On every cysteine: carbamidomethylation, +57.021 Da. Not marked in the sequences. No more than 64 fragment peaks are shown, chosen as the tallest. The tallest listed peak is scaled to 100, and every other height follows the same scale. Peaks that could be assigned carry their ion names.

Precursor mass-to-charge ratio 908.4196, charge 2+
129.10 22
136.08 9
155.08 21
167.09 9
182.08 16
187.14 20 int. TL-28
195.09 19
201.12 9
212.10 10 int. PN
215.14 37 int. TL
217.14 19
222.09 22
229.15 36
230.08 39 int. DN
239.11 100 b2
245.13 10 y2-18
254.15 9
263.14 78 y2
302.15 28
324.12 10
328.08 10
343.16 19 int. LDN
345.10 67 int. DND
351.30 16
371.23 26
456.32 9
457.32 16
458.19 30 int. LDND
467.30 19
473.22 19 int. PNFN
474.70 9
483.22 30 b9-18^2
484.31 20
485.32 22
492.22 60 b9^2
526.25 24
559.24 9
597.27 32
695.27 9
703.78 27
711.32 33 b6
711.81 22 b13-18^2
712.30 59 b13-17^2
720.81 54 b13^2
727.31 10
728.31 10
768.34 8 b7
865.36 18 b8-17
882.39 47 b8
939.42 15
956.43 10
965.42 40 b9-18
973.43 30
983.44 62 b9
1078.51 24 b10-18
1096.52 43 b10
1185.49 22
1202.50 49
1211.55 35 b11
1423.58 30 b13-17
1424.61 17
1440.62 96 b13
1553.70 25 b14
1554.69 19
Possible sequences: {"THPNFNGNTLDNDIML": 0.99}
Modified residues: none
Formula: C77H118N22O27S
Error: -0.6 ppm
Intensity explained: 63%
Bond coverage: 9 of 15
Protein: Trypsin (P00761)
Location: 80-95
Taxon: Sus scrofa
Neutral mass: 1814.825 Da
Termini: one end was not made by the enzyme
Order taken from the database: T1-H2, P3-N6, N12-D13, M15-L16

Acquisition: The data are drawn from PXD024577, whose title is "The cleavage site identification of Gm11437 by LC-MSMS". Species: Mus musculus. Sample details: strain: Sf9 cells; material: purified protein from culture medium (gel band); genotype: expression of mouse Gm11437-FLAG-His; extract: in-gel digestion. Digested with chymotrypsin. The instrument was Q Exactive.